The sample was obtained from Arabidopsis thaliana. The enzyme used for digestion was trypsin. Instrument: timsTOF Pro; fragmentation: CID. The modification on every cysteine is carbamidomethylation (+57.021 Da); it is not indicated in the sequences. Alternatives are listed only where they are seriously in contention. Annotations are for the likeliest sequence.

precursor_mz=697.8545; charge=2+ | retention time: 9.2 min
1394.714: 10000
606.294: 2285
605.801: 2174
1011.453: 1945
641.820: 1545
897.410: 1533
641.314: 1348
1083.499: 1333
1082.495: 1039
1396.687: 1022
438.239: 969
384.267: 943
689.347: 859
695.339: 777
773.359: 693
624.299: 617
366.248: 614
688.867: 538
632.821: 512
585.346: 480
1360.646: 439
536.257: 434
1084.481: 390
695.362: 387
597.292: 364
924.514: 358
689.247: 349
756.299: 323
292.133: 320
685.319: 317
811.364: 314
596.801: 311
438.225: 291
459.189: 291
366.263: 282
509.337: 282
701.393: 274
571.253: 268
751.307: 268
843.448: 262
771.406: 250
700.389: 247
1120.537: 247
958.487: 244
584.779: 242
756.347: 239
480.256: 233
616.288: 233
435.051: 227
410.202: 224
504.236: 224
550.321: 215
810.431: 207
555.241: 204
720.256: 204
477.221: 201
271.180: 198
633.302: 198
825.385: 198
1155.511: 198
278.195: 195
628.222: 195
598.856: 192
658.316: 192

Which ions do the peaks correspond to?
y3+ 438.239; y5+ 624.299; y6+ 695.339; y8+ 897.410; y9+ 1011.453; y10+ 1082.495; y11++ 605.801; y12++ 641.314; b4+ 384.267; b6+ 585.346; b8+ 771.406; b11+ 1120.537; y5-H2O+ 606.294; y11-H2O++ 596.801; y11-NH3++ 597.292; b4-H2O+ 366.248; b12-NH3++ 616.288; parent-NH3++ 689.347; parent+ 1394.714; AKA internal 271.180; y12++ iso1 641.820; y10+ iso1 1083.499

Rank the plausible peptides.
1) IAKANSDAADYQK [99%]

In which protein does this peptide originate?
Small ribosomal subunit protein eS6z (RPS6A, O48549), residues 203 to 215 (shared; other genes: 4).

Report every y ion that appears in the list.
y3, y5, y6, y8, y9, y10, y11 and y12.

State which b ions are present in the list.
b4, b6, b8 and b11.

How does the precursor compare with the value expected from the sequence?
Calculation gives m/z 697.8492, hence an error of +7.7 ppm.